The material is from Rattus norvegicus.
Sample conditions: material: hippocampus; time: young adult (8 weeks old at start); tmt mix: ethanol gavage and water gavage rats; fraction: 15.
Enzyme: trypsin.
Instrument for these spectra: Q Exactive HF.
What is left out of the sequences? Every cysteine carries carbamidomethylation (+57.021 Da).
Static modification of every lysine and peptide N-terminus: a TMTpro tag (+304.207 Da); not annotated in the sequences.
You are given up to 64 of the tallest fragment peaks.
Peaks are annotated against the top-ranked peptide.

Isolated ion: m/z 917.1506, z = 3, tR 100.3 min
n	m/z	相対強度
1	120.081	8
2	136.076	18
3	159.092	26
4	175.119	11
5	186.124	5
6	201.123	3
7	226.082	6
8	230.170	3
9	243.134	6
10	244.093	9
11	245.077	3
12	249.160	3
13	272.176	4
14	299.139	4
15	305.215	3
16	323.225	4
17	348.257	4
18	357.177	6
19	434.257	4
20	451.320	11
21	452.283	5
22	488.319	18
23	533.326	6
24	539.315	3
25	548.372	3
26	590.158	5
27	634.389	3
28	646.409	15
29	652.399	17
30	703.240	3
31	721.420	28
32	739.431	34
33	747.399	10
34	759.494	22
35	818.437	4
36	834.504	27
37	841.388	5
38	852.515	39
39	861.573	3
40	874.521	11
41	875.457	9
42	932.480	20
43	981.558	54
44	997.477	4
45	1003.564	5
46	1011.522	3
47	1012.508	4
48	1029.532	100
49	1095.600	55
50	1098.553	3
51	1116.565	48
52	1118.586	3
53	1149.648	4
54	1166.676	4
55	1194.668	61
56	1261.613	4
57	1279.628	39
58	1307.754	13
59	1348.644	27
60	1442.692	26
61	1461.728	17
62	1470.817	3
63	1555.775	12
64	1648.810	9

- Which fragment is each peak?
  - y1 +R, 175.119
- y4 +TLV, 488.319
- y7 +GSD, 747.399
- y8 +A, 818.437
- y9 +G, 875.457
- y10 +G, 932.480
- y11 +P, 1029.532
- y12 +S, 1116.565
- y13 +Y, 1279.628
- y14 +Y, 1442.692
- y15 +L, 1555.775
- b1 +F, 452.283
- b2 +S, 539.315
- b3 +L, 652.399
- b4 +S, 739.431
- b5 +L, 852.515
- b6 +E, 981.558
- b7 +N, 1095.600
- b8 +V, 1194.668
- b9 +L, 1307.754
- b10 +Y, 1470.817
- y11-18, 1011.522
- y11-17, 1012.508
- y12-18, 1098.553
- y13-18, 1261.613
- b3-18, 634.389
- b4-18, 721.420
- b5-18, 834.504
- a8, 1166.676
- internal-SL, 201.123
- internal-EN-18, 226.082
- internal-LE, 243.134
- internal-EN, 244.093
- internal-LEN, 357.177
- imm. F, 120.081
- imm. Y, 136.076
- cleaved tag, 305.215

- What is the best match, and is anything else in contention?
  #1 FSLSLENVLYYSPGGAGSDTLVR (confidence 0.99)

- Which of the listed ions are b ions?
  b1, b2, b3, b4, b5, b6, b7, b8, b9 and b10.